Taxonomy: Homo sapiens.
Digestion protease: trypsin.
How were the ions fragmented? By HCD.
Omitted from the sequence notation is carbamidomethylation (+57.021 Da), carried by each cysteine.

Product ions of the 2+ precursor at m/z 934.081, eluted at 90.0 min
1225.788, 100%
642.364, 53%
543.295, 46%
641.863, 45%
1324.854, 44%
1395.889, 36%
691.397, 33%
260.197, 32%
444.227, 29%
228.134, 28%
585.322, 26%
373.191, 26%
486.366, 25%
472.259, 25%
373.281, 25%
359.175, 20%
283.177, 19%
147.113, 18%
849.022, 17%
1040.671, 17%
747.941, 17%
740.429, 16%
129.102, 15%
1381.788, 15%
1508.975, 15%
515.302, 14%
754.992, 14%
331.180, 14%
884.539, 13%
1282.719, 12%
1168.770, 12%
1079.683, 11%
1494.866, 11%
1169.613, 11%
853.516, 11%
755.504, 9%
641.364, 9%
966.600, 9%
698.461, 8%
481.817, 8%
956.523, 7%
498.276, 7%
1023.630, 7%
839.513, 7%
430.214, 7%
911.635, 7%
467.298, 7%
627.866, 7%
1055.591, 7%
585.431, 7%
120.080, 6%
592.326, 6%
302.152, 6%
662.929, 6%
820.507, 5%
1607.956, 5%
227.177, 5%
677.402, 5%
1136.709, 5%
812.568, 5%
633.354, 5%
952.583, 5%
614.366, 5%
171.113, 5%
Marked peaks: 147.113 is y1; 260.197 is y2; 373.281 is y3; 486.366 is y4; 585.431 is y5; 812.568 is y7; 911.635 is y8; 1040.671 is y9; 1168.770 is y10; 1225.788 is y11; 1324.854 is y12; 662.929 is y12^2+; 1395.889 is y13; 1508.975 is y14; 754.992 is y14^2+; 820.507 is y15^2+; 849.022 is y16^2+; 884.539 is y17^2+; 171.113 is b2; 228.134 is b3; 359.175 is b4; 472.259 is b5; 543.295 is b6; 642.364 is b7; 956.523 is b10; 1055.591 is b11; 585.322 is b12^2+; 1282.719 is b13; 641.863 is b13^2+; 1381.788 is b14; 691.397 is b14^2+; 1494.866 is b15; 747.941 is b15^2+; 1607.956 is b16; 129.102 is y1-18; 633.354 is b13-17^2+; 331.180 is a4; 515.302 is a6; 614.366 is a7; 227.177 is internal-LL; 302.152 is internal-GML; 373.191 is internal-AGML
Best hit: VAGMLAVGKEVNLVLLLK [90%]
Mods: none
Monoisotopic mass: 1866.1376 Da
Cleavages seen: 17 of 17
Observed mass: 1866.147 Da